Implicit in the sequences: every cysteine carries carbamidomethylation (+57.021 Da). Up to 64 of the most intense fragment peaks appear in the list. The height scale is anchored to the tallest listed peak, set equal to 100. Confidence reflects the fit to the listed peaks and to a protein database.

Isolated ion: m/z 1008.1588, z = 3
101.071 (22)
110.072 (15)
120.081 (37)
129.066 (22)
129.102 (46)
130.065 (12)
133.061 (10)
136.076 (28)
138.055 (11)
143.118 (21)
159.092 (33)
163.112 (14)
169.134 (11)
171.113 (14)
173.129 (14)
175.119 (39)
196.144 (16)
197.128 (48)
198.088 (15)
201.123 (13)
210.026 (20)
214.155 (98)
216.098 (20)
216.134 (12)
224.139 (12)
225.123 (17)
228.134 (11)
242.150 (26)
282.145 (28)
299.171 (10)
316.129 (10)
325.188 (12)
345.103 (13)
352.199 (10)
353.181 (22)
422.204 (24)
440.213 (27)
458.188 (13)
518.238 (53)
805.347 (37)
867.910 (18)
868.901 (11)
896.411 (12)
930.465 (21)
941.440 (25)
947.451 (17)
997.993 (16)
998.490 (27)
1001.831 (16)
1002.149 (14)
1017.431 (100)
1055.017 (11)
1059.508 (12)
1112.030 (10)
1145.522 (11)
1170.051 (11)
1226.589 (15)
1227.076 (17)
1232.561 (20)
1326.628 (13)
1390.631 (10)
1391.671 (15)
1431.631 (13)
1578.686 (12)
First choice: QIGASLNDDILFGVFAQSKPDSAEPMDR selected as M+1
Assignment confidence: 0.90
Modifications: none
Elemental formula: C131H205N35O45S
Calculated monoisotopic mass: 3020.4550 Da
Intensity explained: 67%
Cleavages seen: 15 of 27
Precursor neutral mass: 3021.455 Da (M+1 peak)
Ions assigned: 101.07 is a1; 120.08 is F immonium; 129.07 is internal GA; 143.12 is internal IG-CO; 171.11 is internal IG; 173.13 is internal SL-CO; 175.12 is y1; 198.09 is internal QS-H2O; 201.12 is internal SL; 214.16 is a2; 216.10 is internal QS; 216.13 is internal SK; 224.14 is b2-H2O; 225.12 is b2-NH3; 228.13 is internal LN; 242.15 is b2; 282.15 is b3-NH3; 299.17 is b3; 345.10 is internal NDD; 352.20 is b4-H2O; 353.18 is b4-NH3; 440.21 is b5-NH3; 458.19 is internal LNDD; 518.24 is y4; 805.35 is y7; 867.91 is y16++; 896.41 is b9-H2O; 941.44 is y17++; 997.99 is y18++; 998.49 is y18++ 13C; 1001.83 is prec-H2O+++; 1002.15 is prec-NH3+++; 1017.43 is y9; 1112.03 is y20++; 1145.52 is y10; 1226.59 is y22++; 1232.56 is y11; 1326.63 is y24++; 1431.63 is y13

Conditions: Taxon: Homo sapiens. Proteins were subjected to digestion with trypsin. Precursors were fragmented using HCD.